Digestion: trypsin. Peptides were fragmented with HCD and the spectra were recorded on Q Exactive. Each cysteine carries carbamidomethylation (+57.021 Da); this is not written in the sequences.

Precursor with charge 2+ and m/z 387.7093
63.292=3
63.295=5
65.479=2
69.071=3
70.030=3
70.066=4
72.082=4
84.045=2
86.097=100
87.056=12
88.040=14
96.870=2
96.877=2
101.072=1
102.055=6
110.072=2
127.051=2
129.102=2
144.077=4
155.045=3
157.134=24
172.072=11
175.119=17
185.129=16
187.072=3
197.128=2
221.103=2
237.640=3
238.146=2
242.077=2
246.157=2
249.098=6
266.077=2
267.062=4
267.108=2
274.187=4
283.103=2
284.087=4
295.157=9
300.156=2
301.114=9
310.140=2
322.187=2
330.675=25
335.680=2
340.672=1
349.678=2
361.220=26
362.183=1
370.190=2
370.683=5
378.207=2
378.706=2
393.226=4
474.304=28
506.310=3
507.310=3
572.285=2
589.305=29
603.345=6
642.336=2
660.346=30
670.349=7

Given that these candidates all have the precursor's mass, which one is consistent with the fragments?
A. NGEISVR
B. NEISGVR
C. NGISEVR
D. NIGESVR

(A)
Number of matched b and y ions: 7 for A, 2 for B, 4 for C and 3 for D.

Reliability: 0.98
Peak assignments: imm(V) = 72.08, imm(E-18) = 84.05, imm(L/I) = 86.10, a1 = 87.06, imm(E) = 102.06, a2 = 144.08, b2-17 = 155.05, b2 = 172.07, y1 = 175.12, int. GE = 187.07, y2 = 274.19, b3-18 = 283.10, b3-17 = 284.09, int. GEI = 300.16, b3 = 301.11, y3 = 361.22, precursor-18^2 = 378.71, y4 = 474.30, y5 = 603.35